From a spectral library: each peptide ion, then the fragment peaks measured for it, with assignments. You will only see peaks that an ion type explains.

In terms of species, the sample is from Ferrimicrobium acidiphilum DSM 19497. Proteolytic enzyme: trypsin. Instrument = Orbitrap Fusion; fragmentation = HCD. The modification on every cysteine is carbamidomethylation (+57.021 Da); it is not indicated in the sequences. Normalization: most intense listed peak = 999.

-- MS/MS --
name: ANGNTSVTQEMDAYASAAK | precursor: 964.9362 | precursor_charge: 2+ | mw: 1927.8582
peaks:
1572.7141   129 (y15) | 1471.6720   303 (y14) | 1384.6414   225 (y13) | 1367.6252   25 (y13-NH3) | 1285.5742   999 (y12)
1184.5244   250 (y11) | 1167.5034   77 (y11-NH3) | 1056.4679   292 (y10) | 1002.4463   27 (b10) | 985.4222   34 (b10-NH3)
955.9321   167 (precursor-H2O++) | 927.4268   186 (y9) | 843.8923   32 (y16++) | 796.3843   90 (y8) | 727.3370   28 (b8-H2O)
681.3564   67 (y7) | 644.3022   56 (b7) | 627.2772   79 (b7-NH3) | 626.2894   72 (b7-H2O) | 610.3223   70 (y6)
528.2037   27 (b6-NH3) | 527.2199   42 (b6-H2O) | 458.2000   56 (b5) | 447.2556   105 (y5) | 441.1684   29 (b5-NH3)
440.1913   39 (b5-H2O) | 376.2189   82 (y4) | 357.1514   26 (b4) | 289.1872   25 (y3) | 243.1086   29 (b3)
218.1497   29 (y2) | 186.0868   20 (b2)
Confidence: 99%

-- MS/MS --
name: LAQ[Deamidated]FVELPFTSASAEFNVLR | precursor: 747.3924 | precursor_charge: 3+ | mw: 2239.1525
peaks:
1439.7301   206 (y13 iso1) | 1438.7323   205 (y13) | 1421.7217   114 (y13-NH3) | 1420.7250   108 (y13-H2O) | 1342.6719   71 (y12 iso1)
1341.6796   68 (y12) | 1216.6267   41 (b11-H2O) | 1195.6086   249 (y11 iso1) | 1194.6101   240 (y11) | 1177.6041   42 (y11-H2O iso1)
1176.6001   40 (y11-H2O) | 1129.5955   37 (b10-H2O) | 1093.5640   367 (y10) | 1075.5511   48 (y10-H2O) | 1046.5614   98 (b9)
1006.5334   295 (y9) | 935.4952   999 (y8) | 918.4780   59 (y8-NH3) | 917.4819   56 (y8-H2O) | 899.4893   81 (b8)
848.4640   525 (y7) | 802.4385   507 (b7) | 784.4265   63 (b7-H2O) | 777.4255   696 (y6) | 776.9141   104 (y14++ iso1)
776.4114   83 (y14++) | 767.4054   42 (y14-H2O++) | 720.3712   287 (y13++ iso1) | 719.8714   260 (y13++) | 711.3660   269 (y13-H2O++ iso1)
710.8669   224 (y13-H2O++) | 689.3538   388 (b6) | 671.3455   54 (y12++) | 661.3595   48 (a6) | 648.3846   505 (y5)
560.3106   150 (b5) | 532.3163   66 (a5) | 501.3148   175 (y4) | 489.2717   80 (int(FVEL)) | 461.2434   120 (b4)
447.2251   52 (int(AQ[Deamidated]FV)) | 433.2464   44 (a4) | 387.2724   84 (y3) | 376.1873   132 (int(Q[Deamidated]FV)) | 348.1556   56 (int(AQ[Deamidated]F))
346.1765   119 (int(PFT)) | 328.1663   104 (int(PFT-H2O)) | 314.1717   163 (b3) | 288.2035   137 (y2) | 277.1180   46 (int(Q[Deamidated]F))
247.1453   40 (int(FV)) | 245.1288   108 (int(PF)) | 229.1182   46 (int(VE)) | 217.1334   103 (int(PF-CO)) | 201.0866   45 (int(AQ[Deamidated]))
185.1283   208 (b2) | 175.1189   119 (y1) | 159.0766   53 (int(SA)) | 157.1335   105 (a2)
Confidence: 98%

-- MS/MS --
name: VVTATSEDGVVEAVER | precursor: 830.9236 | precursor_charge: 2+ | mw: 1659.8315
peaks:
1462.7013   579 (y14) | 1445.6716   55 (y14-NH3) | 1444.6897   76 (y14-H2O) | 1361.6555   404 (y13) | 1343.6510   59 (y13-H2O)
1290.6151   966 (y12) | 1189.5693   999 (y11) | 1171.5509   88 (y11-H2O) | 1102.5364   524 (y10) | 973.4971   622 (y9)
959.4669   94 (b10) | 860.3997   98 (b9) | 858.4683   507 (y8) | 842.3870   49 (b9-H2O) | 821.9200   303 (precursor-H2O++)
803.3807   61 (b8) | 801.4437   71 (y7) | 731.8566   136 (y14++) | 722.8508   350 (y14-H2O++) | 702.3786   571 (y6)
688.3505   53 (b7) | 672.3248   50 (y13-H2O++) | 670.3440   52 (b7-H2O) | 645.8192   99 (y12++) | 603.3100   373 (y5)
541.3028   82 (b6-H2O) | 474.2674   155 (y4) | 472.2768   78 (b5) | 454.2659   106 (b5-H2O) | 444.2834   39 (a5)
403.2319   61 (y3) | 373.2095   78 (int(VTAT)) | 371.2299   85 (b4) | 353.2181   195 (b4-H2O) | 343.2348   33 (a4)
304.1620   98 (y2) | 300.1916   216 (b3) | 282.1818   85 (b3-H2O) | 274.1422   60 (int(TAT)) | 199.1440   253 (b2)
175.1186   71 (y1) | 173.0920   55 (int(TA)) | 171.1487   265 (a2)
Confidence: 99%

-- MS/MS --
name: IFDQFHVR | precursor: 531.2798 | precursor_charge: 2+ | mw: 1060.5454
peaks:
948.4713   500 (y7) | 801.4038   999 (y6) | 686.3745   390 (y5) | 669.3549   80 (y5-NH3) | 558.3167   186 (y4)
474.7393   234 (y7++) | 411.2469   121 (y3) | 401.2061   113 (y6++) | 391.1649   68 (int(FDQ)) | 376.1912   55 (b3)
335.1811   77 (y5-NH3++) | 261.1594   99 (b2) | 233.1653   347 (a2) | 175.1191   146 (y1) | 120.0806   221 (immonium F)
110.0713   67 (immonium H)
Confidence: 99%

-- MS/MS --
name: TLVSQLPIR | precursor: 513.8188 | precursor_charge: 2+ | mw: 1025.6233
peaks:
812.5003   999 (y7) | 795.4799   32 (y7-NH3) | 794.4885   18 (y7-H2O) | 713.4320   770 (y6) | 696.4069   29 (y6-NH3)
626.3993   129 (y5) | 498.3406   109 (y4) | 385.2571   151 (y3) | 368.2290   49 (y3-NH3) | 315.1687   14 (int(VSQ))
314.2079   33 (b3) | 216.0989   24 (int(SQ)) | 215.1394   472 (b2) | 213.1594   13 (int(LV)) | 197.1289   16 (b2-H2O)
187.1444   685 (a2) | 187.1078   35 (int(VS)) | 185.1655   15 (int(LV-CO)) | 175.1192   40 (y1) | 159.1138   15 (int(VS-CO))
101.0710   32 (immonium Q)
Confidence: 99%

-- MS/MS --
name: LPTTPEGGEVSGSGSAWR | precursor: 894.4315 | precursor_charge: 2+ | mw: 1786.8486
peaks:
1577.7173   145 (y16) | 1476.6816   62 (y15) | 1375.6257   999 (y14) | 1278.5715   101 (y13) | 1149.5316   188 (y12)
1092.5104   51 (y11) | 1035.4706   69 (y10) | 906.4445   105 (y9) | 885.4307   106 (precursor-H2O++) | 837.8958   233 (y17++)
807.3795   143 (y8) | 739.3444   90 (y15++ iso1) | 738.8388   58 (y15++) | 729.8367   54 (y15-H2O++) | 720.3412   90 (y7)
688.3197   293 (y14++) | 413.2423   98 (b4) | 395.2291   81 (b4-H2O) | 300.1562   66 (int(PTT)) | 294.1795   49 (b3-H2O)
199.1079   44 (int(PT)) | 183.1499   49 (a2)
Confidence: 99%